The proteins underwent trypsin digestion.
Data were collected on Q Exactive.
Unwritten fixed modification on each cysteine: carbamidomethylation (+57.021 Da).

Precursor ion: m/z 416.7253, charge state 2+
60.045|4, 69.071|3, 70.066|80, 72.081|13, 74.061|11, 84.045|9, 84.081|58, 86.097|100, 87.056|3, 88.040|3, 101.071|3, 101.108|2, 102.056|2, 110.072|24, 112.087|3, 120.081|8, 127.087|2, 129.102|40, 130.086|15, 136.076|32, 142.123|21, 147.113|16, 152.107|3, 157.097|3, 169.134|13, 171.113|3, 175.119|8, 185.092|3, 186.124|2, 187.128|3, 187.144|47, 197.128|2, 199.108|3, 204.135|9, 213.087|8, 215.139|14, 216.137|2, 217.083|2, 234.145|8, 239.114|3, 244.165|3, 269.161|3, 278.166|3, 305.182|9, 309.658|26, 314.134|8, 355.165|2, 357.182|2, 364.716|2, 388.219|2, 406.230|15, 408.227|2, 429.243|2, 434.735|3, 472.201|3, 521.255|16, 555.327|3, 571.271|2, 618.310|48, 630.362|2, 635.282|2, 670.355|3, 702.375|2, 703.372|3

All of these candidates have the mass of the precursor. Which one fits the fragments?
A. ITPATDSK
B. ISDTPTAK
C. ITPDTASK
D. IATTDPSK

Candidate C.

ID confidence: 99%
Fragment matches: imm. S at 60.045; imm. P at 70.066; imm. T at 74.061; imm. K-17 at 84.081; imm. L/I at 86.097; imm. D at 88.040; imm. K at 101.108; y1-18 at 129.102; y1-17 at 130.086; y1 at 147.113; int TP-28 at 171.113; int PD-28 at 185.092; a2 at 187.144; b2-18 at 197.128; int TP at 199.108; int PD at 213.087; b2 at 215.139; y2-18 at 216.137; int DT at 217.083; y2 at 234.145; y3 at 305.182; y6^2 at 309.658; int TPD at 314.134; y4-18 at 388.219; y4 at 406.230; int PDTAS at 472.201; y5 at 521.255; y6 at 618.310